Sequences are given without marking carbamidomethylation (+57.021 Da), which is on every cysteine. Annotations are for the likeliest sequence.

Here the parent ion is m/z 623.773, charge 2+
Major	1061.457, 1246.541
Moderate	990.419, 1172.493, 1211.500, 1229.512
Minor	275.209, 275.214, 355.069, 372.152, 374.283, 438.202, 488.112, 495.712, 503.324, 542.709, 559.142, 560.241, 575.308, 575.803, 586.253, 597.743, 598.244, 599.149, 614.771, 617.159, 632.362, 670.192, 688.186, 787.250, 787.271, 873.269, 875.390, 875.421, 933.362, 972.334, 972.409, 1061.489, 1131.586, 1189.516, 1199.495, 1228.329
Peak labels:
m/z 275.209: y2
m/z 372.152: b4
m/z 438.202: y6 2+
m/z 495.712: y7 2+
m/z 503.324: y4
m/z 559.142: int ADY(+79.97)E
m/z 586.253: y9-H2O 2+
m/z 614.771: precursor-H2O 2+
m/z 632.362: y5
m/z 873.269: b7
m/z 875.390: y6
m/z 972.334: b8
m/z 972.409: y7-H2O
m/z 990.419: y7
m/z 1061.457: y8
m/z 1172.493: y9-NH3
m/z 1189.516: y9
m/z 1246.541: precursor
Leading candidate: GQADY(+79.97)EEVKK
P(correct): 99%
Mods: phosphorylation on Y5; Formula: C50H80N13O22P; Intensity explained: 73%; Bond coverage: 8 of 9; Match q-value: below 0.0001; Order not fixed by the main ion series: none

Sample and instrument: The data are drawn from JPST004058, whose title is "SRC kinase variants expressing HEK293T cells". The biological material was derived from Homo sapiens. Sample conditions: strain: HEK293T; material: cell lysate; extract: TiO2 phosphopeptide enrichment. Protease used: trypsin.